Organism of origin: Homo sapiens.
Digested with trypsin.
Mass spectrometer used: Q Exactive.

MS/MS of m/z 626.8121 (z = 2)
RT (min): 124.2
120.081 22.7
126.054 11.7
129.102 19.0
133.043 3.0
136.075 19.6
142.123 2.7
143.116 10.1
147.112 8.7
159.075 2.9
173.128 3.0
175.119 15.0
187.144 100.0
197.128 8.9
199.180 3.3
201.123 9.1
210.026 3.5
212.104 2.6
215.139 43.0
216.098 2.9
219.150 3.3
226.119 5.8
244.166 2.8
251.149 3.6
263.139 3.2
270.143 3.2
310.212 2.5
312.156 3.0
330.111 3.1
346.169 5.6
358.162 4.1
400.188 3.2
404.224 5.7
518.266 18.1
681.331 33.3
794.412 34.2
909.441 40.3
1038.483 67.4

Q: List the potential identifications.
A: TLEDLYNGATR (firm)

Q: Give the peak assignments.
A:
136.075 → immonium Y
175.119 → y1
187.144 → a2
197.128 → b2-18
215.139 → b2
358.162 → internal-LED
404.224 → y4
518.266 → y5
681.331 → y6
794.412 → y7
909.441 → y8
1038.483 → y9

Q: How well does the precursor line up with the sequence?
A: The computed m/z is 626.8120; the error is therefore +0.1 ppm.

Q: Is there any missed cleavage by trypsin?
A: Count: 0.

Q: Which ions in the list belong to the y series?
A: y1, y4, y5, y6, y7, y8 and y9.

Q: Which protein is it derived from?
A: DnaJ homolog subfamily A member 1 (DNAJA1, P31689), residues 114 to 124.